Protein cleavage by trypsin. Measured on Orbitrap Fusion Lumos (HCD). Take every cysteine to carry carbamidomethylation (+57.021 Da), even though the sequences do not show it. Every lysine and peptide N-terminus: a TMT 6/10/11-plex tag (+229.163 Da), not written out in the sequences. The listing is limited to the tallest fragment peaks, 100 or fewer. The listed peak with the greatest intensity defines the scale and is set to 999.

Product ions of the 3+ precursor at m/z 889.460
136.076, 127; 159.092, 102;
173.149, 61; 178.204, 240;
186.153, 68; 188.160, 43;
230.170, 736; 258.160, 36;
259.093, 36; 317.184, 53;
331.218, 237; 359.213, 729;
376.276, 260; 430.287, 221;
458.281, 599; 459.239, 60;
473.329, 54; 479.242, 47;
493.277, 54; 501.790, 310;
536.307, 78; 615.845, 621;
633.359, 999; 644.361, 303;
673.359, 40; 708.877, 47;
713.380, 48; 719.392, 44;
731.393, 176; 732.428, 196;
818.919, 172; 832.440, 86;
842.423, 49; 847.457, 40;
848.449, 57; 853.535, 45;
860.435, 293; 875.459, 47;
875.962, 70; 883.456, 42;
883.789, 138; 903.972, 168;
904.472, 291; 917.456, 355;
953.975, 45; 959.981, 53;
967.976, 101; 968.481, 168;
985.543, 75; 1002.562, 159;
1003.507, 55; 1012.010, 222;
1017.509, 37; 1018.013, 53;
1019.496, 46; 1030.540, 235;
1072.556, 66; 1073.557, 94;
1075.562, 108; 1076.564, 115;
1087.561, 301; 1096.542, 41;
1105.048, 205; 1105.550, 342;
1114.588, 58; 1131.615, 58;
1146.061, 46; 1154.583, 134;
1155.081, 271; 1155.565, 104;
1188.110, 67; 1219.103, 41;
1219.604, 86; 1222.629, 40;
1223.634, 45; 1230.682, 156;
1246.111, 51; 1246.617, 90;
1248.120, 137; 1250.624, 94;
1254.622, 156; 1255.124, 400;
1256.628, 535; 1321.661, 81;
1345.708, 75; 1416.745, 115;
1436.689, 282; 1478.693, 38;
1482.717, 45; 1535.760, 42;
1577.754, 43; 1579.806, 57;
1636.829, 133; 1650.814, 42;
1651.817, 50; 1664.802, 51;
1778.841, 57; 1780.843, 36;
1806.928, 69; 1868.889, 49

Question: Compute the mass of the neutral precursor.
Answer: The value is 2665.358 Da, the product of (m/z − 1.00728) and 3.

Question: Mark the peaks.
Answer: 376.276 (y1 +K); 536.307 (y2 +C); 633.359 (y3 +P); 317.184 (y3 2+); 732.428 (y4 +V); 1002.562 (y6 +NR); 501.790 (y6 2+); 1131.615 (y7 +E); 1230.682 (y8 +V); 615.845 (y8 2+); 1345.708 (y9 +D); 673.359 (y9 2+); 1416.745 (y10 +A); 708.877 (y10 2+); 1579.806 (y11 +Y); 1636.829 (y12 +G); 818.919 (y12 2+); 875.459 (y13 2+ +L); 1806.928 (y14 +G); 903.972 (y14 2+); 1012.010 (y16 2+ +SE); 1105.048 (y17 2+ +W); 1154.583 (y18 2+ +V); 359.213 (b1 +E); 458.281 (b2 +V); 644.361 (b3 +W); 731.393 (b4 +S); 860.435 (b5 +E); 917.456 (b6 +G); 1030.540 (b7 +L); 1087.561 (b8 +G); 1250.624 (b9 +Y); 1321.661 (b10 +A); 1436.689 (b11 +D); 1535.760 (b12 +V); 1664.802 (b13 +E); 1778.841 (b14 +N); 967.976 (b15 2+ +R); 1017.509 (b16 2+ +V); 1146.061 (b18 2+ +PC); 985.543 (y6-NH3); 493.277 (y6-NH3 2+); 1114.588 (y7-NH3); 959.981 (y15-NH3 2+); 1096.542 (y17-NH3 2+); 713.380 (b4-H2O); 842.423 (b5-H2O); 331.218 (a1); 430.287 (a2); 832.440 (a5); 1222.629 (a9); 883.456 (p-H2O 3+); 883.789 (p-NH3 3+); 136.076 (imm Y); 159.092 (imm W); 230.170 (whole tag); 875.962 (y13 2+ isotope); 904.472 (y14 2+ isotope); 968.481 (b15 2+ isotope); 1018.013 (b16 2+ isotope); 1105.550 (y17 2+ isotope); 1155.081 (y18 2+ isotope); 1223.634 (a9 isotope)

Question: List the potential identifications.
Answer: EVWSEGLGYADVENRVPCK
ID confidence: 99%